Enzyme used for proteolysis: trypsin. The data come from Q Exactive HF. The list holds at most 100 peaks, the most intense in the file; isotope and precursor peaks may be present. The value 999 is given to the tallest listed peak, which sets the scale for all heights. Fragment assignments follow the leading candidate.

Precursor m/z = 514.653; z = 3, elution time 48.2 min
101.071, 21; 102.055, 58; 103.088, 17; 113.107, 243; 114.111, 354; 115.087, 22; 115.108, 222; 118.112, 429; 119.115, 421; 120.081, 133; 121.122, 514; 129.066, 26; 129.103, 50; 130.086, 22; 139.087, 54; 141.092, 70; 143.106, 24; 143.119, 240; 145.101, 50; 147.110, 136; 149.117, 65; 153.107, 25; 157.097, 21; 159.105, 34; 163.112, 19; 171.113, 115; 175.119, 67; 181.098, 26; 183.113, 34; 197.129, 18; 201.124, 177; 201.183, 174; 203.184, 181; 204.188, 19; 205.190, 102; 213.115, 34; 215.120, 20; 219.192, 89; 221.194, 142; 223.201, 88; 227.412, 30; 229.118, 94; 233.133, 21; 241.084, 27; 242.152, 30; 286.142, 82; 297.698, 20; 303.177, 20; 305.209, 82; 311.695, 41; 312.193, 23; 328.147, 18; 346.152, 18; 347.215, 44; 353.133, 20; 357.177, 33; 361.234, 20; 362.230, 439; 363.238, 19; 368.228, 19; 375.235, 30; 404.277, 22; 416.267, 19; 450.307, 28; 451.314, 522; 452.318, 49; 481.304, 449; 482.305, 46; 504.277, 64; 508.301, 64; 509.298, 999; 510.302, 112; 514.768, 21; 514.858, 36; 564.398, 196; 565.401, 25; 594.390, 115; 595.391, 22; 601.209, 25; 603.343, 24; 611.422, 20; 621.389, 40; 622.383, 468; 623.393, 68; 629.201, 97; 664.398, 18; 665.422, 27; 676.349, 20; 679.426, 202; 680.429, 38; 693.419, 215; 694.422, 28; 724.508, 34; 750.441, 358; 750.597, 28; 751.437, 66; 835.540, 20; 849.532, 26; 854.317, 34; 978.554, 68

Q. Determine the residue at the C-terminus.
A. Lysine, K.

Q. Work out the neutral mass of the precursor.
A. 1540.937 Da, calculated as (m/z − 1.00728) × 3.

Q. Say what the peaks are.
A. 451.31 = y1 | 564.40 = y2 | 679.43 = y3 | 849.53 = y5 | 362.23 = b1 | 509.30 = b2 | 622.38 = b3 | 693.42 = b4 | 750.44 = b5 | 978.55 = b7 | 416.27 = y5-H2O++ | 481.30 = a2 | 594.39 = a3 | 665.42 = a4 | 101.07 = int. AG-CO | 129.07 = int. AG | 143.12 = int. GI-CO | 171.11 = int. GI | 201.12 = int. ID-CO | 229.12 = int. ID | 357.18 = int. AGID | 305.21 = tag ion | 113.11 = reporter | 114.11 = reporter | 115.11 = reporter | 118.11 = reporter | 119.12 = reporter | 121.12 = reporter | 452.32 = y1 13C | 482.31 = a2 13C | 510.30 = b2 13C | 565.40 = y2 13C | 595.39 = a3 13C | 680.43 = y3 13C | 694.42 = b4 13C | 751.44 = b5 13C

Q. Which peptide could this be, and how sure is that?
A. [+304.2054]-GFIAGIDLK[+304.2054]
Confidence: 99%

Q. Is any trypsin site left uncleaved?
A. Zero missed sites.

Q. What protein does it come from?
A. Probable ATP-dependent RNA helicase DDX23 (DDX23, A0A452F6T5), residues 302 to 310 (other genes whose proteins hold it: 2).